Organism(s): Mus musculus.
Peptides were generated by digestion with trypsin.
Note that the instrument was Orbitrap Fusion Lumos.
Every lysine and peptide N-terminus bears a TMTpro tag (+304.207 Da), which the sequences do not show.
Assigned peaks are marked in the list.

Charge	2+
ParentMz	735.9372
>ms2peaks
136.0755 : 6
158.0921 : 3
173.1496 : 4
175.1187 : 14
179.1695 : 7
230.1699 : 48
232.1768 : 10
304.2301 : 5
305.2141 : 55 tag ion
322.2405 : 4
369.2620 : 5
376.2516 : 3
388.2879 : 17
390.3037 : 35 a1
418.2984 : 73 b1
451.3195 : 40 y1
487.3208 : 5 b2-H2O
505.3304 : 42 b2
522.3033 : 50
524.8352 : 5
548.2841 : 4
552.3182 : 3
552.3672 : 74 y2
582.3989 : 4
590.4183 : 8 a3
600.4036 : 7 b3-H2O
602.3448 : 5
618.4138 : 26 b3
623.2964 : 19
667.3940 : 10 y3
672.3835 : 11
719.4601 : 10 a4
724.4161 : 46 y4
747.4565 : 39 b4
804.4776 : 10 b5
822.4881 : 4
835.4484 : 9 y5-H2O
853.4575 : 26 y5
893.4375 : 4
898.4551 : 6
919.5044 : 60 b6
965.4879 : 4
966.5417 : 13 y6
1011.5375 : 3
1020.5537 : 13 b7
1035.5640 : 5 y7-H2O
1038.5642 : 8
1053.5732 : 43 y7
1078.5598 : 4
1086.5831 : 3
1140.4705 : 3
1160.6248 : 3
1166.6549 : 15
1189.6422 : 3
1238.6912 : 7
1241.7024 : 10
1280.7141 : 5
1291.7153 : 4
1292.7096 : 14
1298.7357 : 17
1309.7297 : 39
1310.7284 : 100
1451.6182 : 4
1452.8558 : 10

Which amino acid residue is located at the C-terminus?
K, lysine.

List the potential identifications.
LSLQ(deam)GDTK [99%]